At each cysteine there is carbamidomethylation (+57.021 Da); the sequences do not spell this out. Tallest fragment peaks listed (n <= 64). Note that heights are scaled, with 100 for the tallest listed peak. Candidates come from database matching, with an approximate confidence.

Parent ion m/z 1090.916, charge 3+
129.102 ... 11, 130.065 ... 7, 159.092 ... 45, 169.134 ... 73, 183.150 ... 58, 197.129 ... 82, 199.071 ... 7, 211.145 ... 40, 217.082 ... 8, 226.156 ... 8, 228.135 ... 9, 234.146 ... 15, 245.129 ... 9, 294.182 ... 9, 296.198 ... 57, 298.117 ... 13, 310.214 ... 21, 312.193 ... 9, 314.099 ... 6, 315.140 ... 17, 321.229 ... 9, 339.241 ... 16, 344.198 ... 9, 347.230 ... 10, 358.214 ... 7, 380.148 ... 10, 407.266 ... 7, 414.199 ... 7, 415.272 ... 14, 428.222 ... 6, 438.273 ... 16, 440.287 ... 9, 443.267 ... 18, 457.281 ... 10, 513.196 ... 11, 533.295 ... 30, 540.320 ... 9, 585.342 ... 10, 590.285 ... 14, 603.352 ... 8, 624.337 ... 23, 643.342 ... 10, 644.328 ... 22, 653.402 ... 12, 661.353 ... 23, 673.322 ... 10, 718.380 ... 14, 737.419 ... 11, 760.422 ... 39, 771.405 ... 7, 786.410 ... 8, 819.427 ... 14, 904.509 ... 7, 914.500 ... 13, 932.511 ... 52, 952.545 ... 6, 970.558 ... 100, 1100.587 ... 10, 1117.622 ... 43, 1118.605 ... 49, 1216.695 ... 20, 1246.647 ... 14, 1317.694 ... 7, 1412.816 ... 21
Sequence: KPITYDTLWQADTDPLPVVFPIVQGELSK
Probability: 99%
Mods: none; Elemental formula: C153H236N34O45; Theoretical neutral mass: 3269.7224 Da; Explained intensity: 87%; Bond coverage: 18 of 28; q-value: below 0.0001; Precursor neutral mass: 3269.726 Da; Residues the ladder does not order: K1-P2, W9-Q10, D12-L16, P17-V18, P21-I22, G25-E26, S28-K29
Ions assigned: 970.558: y9, 197.129: int. PV, 169.134: int. PV-CO, 183.150: int. PI-CO, 296.198: int. PVV, 932.511: b8, 159.092: Imm-W, 1117.622: y10, 211.145: int. PI, 760.422: y7, 533.295: y5, 624.337: int. PIVQGE, 661.353: y6, 644.328: y6-NH3, 1412.816: y13, 310.214: int. LPV, 1216.695: y11, 443.267: int. PVVF, 339.241: b3, 438.273: int. PIVQ, 234.146: y2, 718.380: b6, 590.285: int. PITYD, 1246.647: b10, 819.427: b7, 914.500: b8-H2O, 653.402: int. PLPVVF, 129.102: y1-H2O, 380.148: int. TYD, 347.230: y3, 457.281: int. VFPI, 643.342: y6-H2O, 1100.587: b9-H2O, 585.342: b5-H2O, 540.320: int. PVVFP, 321.229: b3-H2O, 294.182: int. PIT-H2O, 344.198: int. VFP, 245.129: int. FP, 312.193: int. PIT, 440.287: b4, 228.135: int. VQ, 603.352: b5, 226.156: b2, 217.082: int. DT, 1317.694: b11, 414.199: int. VQGE, 199.071: int. DT-H2O, 407.266: int. PLPV, 358.214: int. FPI, 952.545: y9-H2O

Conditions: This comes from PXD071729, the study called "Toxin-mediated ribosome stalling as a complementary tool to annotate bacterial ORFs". Taxon: Mycobacterium tuberculosis H37Rv. The proteins had been digested by trypsin. Tandem mass spectra were obtained on Orbitrap Eclipse.